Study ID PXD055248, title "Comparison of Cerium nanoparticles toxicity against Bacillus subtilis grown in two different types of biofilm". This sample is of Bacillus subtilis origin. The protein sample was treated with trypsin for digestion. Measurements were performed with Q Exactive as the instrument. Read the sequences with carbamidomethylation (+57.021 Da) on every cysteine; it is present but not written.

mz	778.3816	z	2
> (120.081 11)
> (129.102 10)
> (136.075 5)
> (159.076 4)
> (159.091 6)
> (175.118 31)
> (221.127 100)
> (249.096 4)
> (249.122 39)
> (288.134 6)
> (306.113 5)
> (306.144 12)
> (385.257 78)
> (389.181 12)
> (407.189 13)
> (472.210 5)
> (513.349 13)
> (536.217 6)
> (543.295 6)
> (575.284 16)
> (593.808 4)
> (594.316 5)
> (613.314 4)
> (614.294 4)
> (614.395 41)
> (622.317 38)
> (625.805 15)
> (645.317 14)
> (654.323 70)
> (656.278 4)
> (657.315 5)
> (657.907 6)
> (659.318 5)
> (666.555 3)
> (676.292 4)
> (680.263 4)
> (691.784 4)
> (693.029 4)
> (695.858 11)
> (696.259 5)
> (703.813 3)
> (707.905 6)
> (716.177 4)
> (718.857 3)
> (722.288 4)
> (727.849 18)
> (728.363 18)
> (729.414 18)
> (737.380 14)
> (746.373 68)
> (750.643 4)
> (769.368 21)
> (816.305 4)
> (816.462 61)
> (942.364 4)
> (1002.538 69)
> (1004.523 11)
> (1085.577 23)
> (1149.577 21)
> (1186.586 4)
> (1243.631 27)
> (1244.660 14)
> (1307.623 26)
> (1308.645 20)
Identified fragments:
175.118: y1
385.257: y3
513.349: y4
614.395: y5
729.414: y6
816.462: y7
1002.538: y8
1149.577: y9
575.284: y9(2+)
625.805: y10(2+)
1307.623: y11
654.323: y11(2+)
727.849: y12(2+)
249.122: b2
306.144: b3
407.189: b4
942.364: b8
593.808: y10-CH4SO(2+)
1243.631: y11-CH4SO
645.317: y11-H2O(2+)
695.858: y12-CH4SO(2+)
718.857: y12-H2O(2+)
288.134: b3-H2O
389.181: b4-H2O
536.217: b5-H2O
722.288: b6-H2O
221.127: a2
769.368: parent-H2O(2+)
159.076: int. GT
306.113: int. GTM[Oxidation]
120.081: Imm-F
159.091: Imm-W
Candidates:
- TFGTM[Oxidation]WSDTKPIR (confidence 0.99)
Mods: oxidation on M5 | Calculated monoisotopic mass: 1554.7501 Da | Precursor error: -0.9 ppm | Explained intensity: 71% | Backbone bonds with an ion: 11 of 12 | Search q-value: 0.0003 | Protein match: Extracellular metalloprotease (mpr, P39790) | Position in protein: 237-249 | Organism: Bacillus subtilis | Observed mass: 1554.749 Da | Residues whose order the peaks leave open: P11-I12